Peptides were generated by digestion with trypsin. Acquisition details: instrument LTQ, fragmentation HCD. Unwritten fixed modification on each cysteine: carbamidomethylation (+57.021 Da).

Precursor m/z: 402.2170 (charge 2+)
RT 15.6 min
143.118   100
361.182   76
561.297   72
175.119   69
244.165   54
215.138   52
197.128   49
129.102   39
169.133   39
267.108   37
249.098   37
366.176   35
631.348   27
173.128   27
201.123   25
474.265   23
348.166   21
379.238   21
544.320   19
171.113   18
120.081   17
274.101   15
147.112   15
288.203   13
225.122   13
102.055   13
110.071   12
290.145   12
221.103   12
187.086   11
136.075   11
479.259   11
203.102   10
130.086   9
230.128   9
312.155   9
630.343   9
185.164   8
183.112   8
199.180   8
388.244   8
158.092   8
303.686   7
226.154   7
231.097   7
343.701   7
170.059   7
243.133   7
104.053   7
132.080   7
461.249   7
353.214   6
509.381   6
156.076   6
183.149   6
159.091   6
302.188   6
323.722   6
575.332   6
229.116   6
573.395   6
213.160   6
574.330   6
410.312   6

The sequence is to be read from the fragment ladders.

Precursor neutral mass is 802.419 Da (m/z 402.2170, charge state 2+).

y ladder from the C-terminus, baseline water + proton = 19.018:
y1 175.119: +156.101 = R
y2 290.145: +115.026 = D
y3 361.182: +71.037 = A
y4 474.265: +113.083 = L/I
y5 561.297: +87.032 = S
From the last y ion up to MH+: 242.13 = a gap that fits E + L/I, or K + N (order open)

Combined: {242.13}SLADR. These steps give only the mass of each gap. L = Leu or Ile.

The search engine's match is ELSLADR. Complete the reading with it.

The gap of 242.13 is EL, calculated 242.127.
The peptide's calculated mass is 802.418 Da.

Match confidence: good, 95%
Matched peaks:
a1+ 102.055
y1-NH3+ 158.092
y1+ 175.119
a2+ 215.138
b2-H2O+ 225.122
b2+ 243.133
y2+ 290.145
b3-H2O+ 312.155
y3+ 361.182
y4+ 474.265
y5+ 561.297